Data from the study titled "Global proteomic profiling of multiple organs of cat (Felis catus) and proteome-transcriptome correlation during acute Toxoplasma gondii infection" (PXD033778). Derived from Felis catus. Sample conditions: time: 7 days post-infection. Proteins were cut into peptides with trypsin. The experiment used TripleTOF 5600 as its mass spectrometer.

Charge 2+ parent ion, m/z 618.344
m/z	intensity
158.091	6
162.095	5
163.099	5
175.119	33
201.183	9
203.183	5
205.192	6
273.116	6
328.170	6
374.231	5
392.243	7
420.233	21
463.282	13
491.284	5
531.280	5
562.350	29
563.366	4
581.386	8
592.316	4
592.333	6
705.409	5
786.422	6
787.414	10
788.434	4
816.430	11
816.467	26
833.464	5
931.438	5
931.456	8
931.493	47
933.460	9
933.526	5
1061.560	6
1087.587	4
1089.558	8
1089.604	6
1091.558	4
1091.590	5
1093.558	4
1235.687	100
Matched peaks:
precursor+ 1235.687
y1+ 175.119
y8+ 816.467
b1+ 420.233
a2+ 463.282
a1+ 392.243
y1-NH3+ 158.091
y2-NH3+ 273.116
b8+ 1061.560
b2+ 491.284
b4+ 705.409
b6+ 833.464
y5+ 531.280
b3+ 592.316
Leading candidate: [iTRAQ8plex]-DATLAGLDR
Est. probability: 0.99
Calculated monoisotopic mass: 1234.6824 Da | Bond coverage: 6 of 8 | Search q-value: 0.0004 | Source protein: enoyl-CoA hydratase (HADHA, A0ABI7XMS2) | Location: 391-399 | Observed mass: 1234.673 Da | Residues whose order the peaks leave open: A5-G6, L7-D8